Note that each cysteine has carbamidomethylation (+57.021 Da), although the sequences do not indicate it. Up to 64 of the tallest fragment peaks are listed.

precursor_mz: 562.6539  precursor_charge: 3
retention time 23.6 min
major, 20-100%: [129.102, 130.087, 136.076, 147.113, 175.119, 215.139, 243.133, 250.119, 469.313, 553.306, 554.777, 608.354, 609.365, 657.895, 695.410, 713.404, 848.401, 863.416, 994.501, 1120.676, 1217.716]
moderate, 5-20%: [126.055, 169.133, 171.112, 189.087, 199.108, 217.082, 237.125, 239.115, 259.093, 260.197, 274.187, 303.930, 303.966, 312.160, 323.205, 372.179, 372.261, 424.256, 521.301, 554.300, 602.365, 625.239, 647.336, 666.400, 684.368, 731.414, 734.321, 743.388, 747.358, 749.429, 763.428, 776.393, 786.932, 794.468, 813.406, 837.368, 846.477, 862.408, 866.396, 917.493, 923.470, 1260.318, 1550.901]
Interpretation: IEEPPPTKVPEPPKK
How sure: 99%
PTMs: none
Formula: C78H128N18O23
Monoisotopic mass: 1684.9400 Da
Precursor mass error: -0.1 ppm
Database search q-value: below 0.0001
Annotation:
mz,ion
147.113,y1
372.261,y3
469.313,y4
695.410,y6
794.468,y7
1120.676,y10
1217.716,y11
609.365,y11 2+
657.895,y12 2+
786.932,y14 2+
243.133,b2
372.179,b3
129.102,y1-H2O
130.087,y1-NH3
713.404,y13-H2O 2+
215.139,a2
171.112,int. PT-CO
199.108,int. PT
259.093,int. EE
323.205,int. PPK
424.256,int. PPTK

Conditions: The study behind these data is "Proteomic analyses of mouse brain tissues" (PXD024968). Taxonomy: Mus musculus. The protein sample was treated with trypsin for digestion. Fragment spectra were generated by HCD and measured on Q Exactive HF.